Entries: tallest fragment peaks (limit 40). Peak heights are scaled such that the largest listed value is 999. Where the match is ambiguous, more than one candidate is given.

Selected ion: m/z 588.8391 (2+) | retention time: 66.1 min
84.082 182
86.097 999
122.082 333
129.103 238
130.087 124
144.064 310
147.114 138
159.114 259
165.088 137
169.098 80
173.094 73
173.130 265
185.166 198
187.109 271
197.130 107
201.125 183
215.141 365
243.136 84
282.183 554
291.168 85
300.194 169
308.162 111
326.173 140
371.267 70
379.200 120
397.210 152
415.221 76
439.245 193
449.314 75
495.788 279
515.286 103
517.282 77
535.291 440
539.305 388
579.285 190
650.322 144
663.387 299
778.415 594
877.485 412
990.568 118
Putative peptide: VSLVDKPFGSK [near certain]
Modified residues: none | Calculated mass: 1175.6550 Da | Error: +7.3 ppm | Neutral mass: 1175.664 Da | Residues the ladder does not order: P7-F8, G9-S10
Annotation:
84.082 182 imm. K-NH3
86.097 999 imm. L/I
122.082 333 unknown
129.103 238 y1-H2O
130.087 124 y1-NH3
144.064 310 unknown
147.114 138 y1
159.114 259 a2
165.088 137 unknown
169.098 80 b2-H2O
173.094 73 unknown
173.130 265 SL-CO internal
185.166 198 unknown
187.109 271 b2
197.130 107 unknown
201.125 183 SL internal
215.141 365 unknown
243.136 84 unknown
282.183 554 b3-H2O
291.168 85 y3
300.194 169 b3
308.162 111 unknown
326.173 140 unknown
371.267 70 unknown
379.200 120 unknown
397.210 152 unknown
415.221 76 SLVD internal
439.245 193 y8++
449.314 75 unknown
495.788 279 y9++
515.286 103 unknown
517.282 77 y5-H2O
535.291 440 y5
539.305 388 y10++
579.285 190 unknown
650.322 144 unknown
663.387 299 y6
778.415 594 y7
877.485 412 y8
990.568 118 y9

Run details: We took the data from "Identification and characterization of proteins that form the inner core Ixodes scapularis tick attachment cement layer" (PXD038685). The study covers Ixodes scapularis and Oryctolagus cuniculus. Sample conditions: extract: urea protein extract, trypsin digest. Peptides were produced with trypsin as the protease. Data acquired on Q Exactive HF.